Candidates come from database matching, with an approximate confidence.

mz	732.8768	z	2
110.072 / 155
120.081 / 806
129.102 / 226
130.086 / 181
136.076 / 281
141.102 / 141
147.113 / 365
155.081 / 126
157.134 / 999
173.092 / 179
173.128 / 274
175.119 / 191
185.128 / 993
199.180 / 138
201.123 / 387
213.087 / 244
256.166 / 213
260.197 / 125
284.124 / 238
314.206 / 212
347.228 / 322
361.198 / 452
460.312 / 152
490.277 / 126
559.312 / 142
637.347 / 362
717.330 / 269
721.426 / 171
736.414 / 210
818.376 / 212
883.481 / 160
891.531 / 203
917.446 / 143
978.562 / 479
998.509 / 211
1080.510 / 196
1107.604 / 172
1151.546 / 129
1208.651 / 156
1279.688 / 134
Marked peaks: 361.20 (y(2)), 201.12 (b(2)), 136.08 (imm Y), 173.13 (a(2)), 717.33 (y(6)), 314.21 (b(3)), 818.38 (y(7)), 1080.51 (y(9)), 175.12 (y(1)), 917.45 (y(8)), 1151.55 (y(10))
Possible peptides:
1) SLLAYVTPGSDWR - 0.99
Mods: none
Molecular formula: C67H101N17O20
Mass error: -1.2 ppm
Share of listed intensity explained: 25%
Bonds covered: 8 of 12

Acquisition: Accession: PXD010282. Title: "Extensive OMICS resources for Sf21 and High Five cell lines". Organisms in this study: Spodoptera frugiperda and Trichoplusia ni. Recorded for this sample: strain: Sf21; material: cells; extract: tryptic peptides, high pH reversed-phase prefractionated; method: MaxQuant Andromeda peak list, HCD FTMS. Protease for the digest: trypsin. Fragment peaks have been charge-reduced to 1+ wherever their charge could be determined.